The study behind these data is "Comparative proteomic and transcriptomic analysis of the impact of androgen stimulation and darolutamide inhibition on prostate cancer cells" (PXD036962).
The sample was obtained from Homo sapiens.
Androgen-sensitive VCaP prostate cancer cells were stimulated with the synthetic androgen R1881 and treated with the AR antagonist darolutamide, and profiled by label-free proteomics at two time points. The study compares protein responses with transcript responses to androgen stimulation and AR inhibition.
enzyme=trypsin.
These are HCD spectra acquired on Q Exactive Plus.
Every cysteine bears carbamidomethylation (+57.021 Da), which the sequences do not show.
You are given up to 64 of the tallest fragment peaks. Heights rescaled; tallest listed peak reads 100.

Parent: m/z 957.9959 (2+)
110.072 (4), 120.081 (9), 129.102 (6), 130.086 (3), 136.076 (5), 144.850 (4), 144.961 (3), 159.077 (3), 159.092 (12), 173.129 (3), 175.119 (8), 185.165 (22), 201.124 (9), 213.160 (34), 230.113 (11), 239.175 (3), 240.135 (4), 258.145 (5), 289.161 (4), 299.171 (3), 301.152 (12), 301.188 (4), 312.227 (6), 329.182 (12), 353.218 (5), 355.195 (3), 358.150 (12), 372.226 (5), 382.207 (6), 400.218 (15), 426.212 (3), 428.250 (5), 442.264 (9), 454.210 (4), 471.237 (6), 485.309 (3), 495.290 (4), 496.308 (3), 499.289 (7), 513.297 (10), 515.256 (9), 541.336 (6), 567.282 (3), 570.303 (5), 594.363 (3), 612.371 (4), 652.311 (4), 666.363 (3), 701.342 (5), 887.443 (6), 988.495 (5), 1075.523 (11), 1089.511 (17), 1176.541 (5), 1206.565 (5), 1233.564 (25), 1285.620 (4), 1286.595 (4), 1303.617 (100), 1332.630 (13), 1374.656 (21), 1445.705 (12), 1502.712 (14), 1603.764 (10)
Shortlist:
1. VIVTGAAPMSTSVMTFFR: 0.99
PTMs: none | Elemental formula: C86H139N21O24S2 | Calculated monoisotopic mass: 1913.9743 Da | Error: +1.5 ppm | Bond coverage: 12 of 17 | Protein: Long-chain-fatty-acid--CoA ligase 5 (ACSL5, Q9ULC5) | Residues: 415-432 | Protein's organism: Homo sapiens | Neutral mass: 1913.977 Da
Peak annotations: immonium F at 120.081 | int(TG) at 159.077 | int(VT-CO) at 173.129 | y1 at 175.119 | a2 at 185.165 | int(VT) at 201.124 | b2 at 213.160 | int(TGA) at 230.113 | int(AAP) at 240.135 | int(VTG) at 258.145 | int(TGAA) at 301.152 | b3 at 312.227 | int(VTGA) at 329.182 | b6 at 541.336 | y4 at 570.303 | b7-H2O at 594.363 | b7 at 612.371 | y11++ at 652.311 | y5 at 701.342 | y7 at 887.443 | y8 at 988.495 | y9 at 1075.523 | y10 at 1206.565 | y11-NH3 at 1286.595 | y11 at 1303.617 | y12 at 1374.656 | y14 at 1502.712 | y15 at 1603.764